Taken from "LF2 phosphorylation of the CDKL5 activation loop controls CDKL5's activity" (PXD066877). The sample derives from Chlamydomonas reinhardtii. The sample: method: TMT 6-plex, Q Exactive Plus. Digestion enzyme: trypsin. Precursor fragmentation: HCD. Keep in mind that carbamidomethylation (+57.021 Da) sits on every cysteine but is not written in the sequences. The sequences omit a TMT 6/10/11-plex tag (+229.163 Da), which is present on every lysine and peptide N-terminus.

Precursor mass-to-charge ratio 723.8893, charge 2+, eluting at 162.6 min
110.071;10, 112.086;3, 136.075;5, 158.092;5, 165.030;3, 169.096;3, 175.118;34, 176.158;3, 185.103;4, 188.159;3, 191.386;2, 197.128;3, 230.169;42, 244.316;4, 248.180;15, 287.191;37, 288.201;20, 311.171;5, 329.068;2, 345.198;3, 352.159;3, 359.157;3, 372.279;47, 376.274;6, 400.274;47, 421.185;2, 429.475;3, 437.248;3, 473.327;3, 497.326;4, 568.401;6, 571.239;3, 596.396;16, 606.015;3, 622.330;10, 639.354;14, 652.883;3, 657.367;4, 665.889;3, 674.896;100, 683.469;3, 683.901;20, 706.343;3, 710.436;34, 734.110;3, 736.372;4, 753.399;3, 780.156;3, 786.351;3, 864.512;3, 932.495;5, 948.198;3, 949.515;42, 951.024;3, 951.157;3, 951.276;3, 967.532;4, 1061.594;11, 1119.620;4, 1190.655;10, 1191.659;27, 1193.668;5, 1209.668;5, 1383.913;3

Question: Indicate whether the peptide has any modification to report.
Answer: Yes, specifically phosphorylation on T10.

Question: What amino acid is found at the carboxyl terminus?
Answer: R = arginine.

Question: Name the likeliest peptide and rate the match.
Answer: GLPVNPGGGT(ph)LR, probability 99%

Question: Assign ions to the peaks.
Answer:
mz,ion
112.086,imm(R-NH3)
158.092,y1-NH3+
175.118,y1+
197.128,internal-PV
230.169,cleaved tag
287.191,b1+
288.201,y2+
311.171,internal-PVN
372.279,a2+
400.274,b2+
497.326,b3+
568.401,a4+
596.396,b4+
639.354,y7-H3PO4+
674.896,precursor-H3PO4++
710.436,b5+
753.399,y8-H3PO4+
864.512,b7+
949.515,y10-H3PO4+
1061.594,b10-H3PO4+